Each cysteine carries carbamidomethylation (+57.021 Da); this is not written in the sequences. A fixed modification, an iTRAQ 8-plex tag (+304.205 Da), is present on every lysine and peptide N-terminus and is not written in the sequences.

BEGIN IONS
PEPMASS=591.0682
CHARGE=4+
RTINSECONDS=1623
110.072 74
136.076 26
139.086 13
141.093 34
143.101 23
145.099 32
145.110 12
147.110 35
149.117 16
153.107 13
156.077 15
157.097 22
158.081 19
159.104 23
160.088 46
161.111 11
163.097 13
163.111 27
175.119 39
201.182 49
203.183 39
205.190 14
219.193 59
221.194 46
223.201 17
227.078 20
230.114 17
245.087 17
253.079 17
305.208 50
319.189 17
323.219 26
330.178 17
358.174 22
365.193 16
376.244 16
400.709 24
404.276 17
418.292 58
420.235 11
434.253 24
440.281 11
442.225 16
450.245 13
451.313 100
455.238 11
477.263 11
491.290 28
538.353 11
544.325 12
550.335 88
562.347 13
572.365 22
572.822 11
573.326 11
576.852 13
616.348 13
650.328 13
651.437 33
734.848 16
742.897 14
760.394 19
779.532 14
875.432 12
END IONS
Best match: EDKYSSPSVSEQIQR
Confidence: 90%
Mods: only the fixed ones
Formula: C87[13C]14H165N27[15N]2O35
Theoretical neutral mass: 2360.2433 Da
Mass error: +0.2 ppm
Backbone bonds with an ion: 7 of 14
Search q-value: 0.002
Species: Penaeus vannamei
Residues the ladder does not order: D2-K3, S6-V9, S10-E11, Q12-Q14
Assignments: Imm-Y at 136.076 | y1 at 175.119 | b1 at 434.253 | b3 2+ at 491.290 | y4 at 544.325 | b4 2+ at 572.822 | b4 2+ M+1 at 573.326 | b5 2+ at 616.348 | b8-H2O 2+ at 742.897 | y6 at 760.394

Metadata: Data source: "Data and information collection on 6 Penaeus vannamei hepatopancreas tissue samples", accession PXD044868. Sample: Penaeus vannamei. Experimental condition: material: hepatopancreas; treatment: white spot syndrome virus infection; time: 12 h post infection. Protease: trypsin. The experiment used Q Exactive HF as its mass spectrometer.